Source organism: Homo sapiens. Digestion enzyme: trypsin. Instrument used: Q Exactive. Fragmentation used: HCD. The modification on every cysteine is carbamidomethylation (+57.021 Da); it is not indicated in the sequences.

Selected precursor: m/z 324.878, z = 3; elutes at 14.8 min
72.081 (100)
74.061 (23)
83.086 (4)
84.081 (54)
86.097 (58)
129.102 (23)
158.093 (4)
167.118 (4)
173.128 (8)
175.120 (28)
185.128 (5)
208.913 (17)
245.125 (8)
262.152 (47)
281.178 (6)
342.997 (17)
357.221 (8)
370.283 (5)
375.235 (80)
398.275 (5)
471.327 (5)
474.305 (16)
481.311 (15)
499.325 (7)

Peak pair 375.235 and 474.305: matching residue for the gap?
A difference of 99.070 is observed; it matches valine (V), residue mass 99.068.

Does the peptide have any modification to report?
No, none to report.

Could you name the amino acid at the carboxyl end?
Arginine, i.e. R.

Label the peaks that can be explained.
immonium V 72.081
immonium T 74.061
immonium K-NH3 84.081
immonium L/I 86.097
y1-NH3 158.093
y1 175.120
b3 370.283
y3 375.235
a4 471.327
y4 474.305
b4-H2O 481.311
b4 499.325

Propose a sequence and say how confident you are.
KIKEVTVR
Conf.: secure, 98%

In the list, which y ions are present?
y1, y3 and y4.

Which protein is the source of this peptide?
Centrosomal protein of 131 kDa (CEP131, Q9UPN4), residues 702 to 709.

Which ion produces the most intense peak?
m/z 72.081 is immonium V: the immonium ion of valine.

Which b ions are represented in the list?
b3 and b4.